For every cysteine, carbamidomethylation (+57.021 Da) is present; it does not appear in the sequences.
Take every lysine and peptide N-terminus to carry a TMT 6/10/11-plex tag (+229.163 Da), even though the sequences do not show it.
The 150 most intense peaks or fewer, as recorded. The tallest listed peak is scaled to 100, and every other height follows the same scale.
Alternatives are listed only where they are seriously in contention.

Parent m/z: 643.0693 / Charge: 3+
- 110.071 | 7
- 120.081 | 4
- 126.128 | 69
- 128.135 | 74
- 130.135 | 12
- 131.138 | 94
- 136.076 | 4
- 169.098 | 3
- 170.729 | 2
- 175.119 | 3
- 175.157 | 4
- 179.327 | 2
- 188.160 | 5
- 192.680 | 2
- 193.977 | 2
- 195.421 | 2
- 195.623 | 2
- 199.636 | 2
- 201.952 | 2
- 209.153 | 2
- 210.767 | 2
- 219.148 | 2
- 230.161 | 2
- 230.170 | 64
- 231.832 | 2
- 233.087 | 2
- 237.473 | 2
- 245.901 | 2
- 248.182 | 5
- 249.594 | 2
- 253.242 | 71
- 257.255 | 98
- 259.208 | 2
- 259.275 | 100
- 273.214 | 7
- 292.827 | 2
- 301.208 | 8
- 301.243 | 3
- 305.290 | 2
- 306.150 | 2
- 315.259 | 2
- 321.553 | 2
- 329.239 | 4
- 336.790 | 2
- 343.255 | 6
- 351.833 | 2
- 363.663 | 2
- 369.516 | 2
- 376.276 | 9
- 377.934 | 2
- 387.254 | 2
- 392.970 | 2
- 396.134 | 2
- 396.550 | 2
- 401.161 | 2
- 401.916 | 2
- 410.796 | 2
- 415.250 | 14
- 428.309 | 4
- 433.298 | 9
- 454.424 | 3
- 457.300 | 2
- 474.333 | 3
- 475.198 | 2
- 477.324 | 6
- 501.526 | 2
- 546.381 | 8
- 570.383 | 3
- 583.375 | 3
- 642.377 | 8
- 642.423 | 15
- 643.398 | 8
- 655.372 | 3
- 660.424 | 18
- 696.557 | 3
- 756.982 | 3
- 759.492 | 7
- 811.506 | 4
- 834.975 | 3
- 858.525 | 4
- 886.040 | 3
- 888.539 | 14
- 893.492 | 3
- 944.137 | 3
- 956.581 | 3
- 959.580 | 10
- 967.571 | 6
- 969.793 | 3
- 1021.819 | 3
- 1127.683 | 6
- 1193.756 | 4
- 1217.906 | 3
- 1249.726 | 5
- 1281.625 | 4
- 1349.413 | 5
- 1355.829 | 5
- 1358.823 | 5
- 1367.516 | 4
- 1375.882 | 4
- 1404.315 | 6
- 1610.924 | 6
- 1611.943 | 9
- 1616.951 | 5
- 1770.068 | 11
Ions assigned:
y1 +K: 376.276
y2 +G: 433.298
y3 +L: 546.381
y4 +N: 660.424
y5 +V: 759.492
y6 +E: 888.539
y7 +A: 959.580
y10²⁺ +PVK: 756.982
b1 +A: 301.208
b2 +N: 415.250
a1: 273.214
a2: 387.254
tag ion: 230.170
tag reporter: 126.128
tag reporter: 128.135
tag reporter: 130.135
tag reporter: 131.138
Best hit: ANPVKAEVNLGK [0.99]
Chemical formula: C78[13C]12H154N19[15N]3O23 | Monoisotopic mass: 1926.1871 Da | Matched intensity: 43% | Bonds covered: 9 of 11 | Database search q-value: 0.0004 | Protein: CD109 antigen (MGAL_10B009140, A0A8B6GYA0) | Species: Mytilus galloprovincialis

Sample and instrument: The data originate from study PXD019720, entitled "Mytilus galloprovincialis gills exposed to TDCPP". Sample organism: Mytilus galloprovincialis. Protein cleavage by trypsin. The mass spectrometer used for acquisition was LTQ Orbitrap Elite.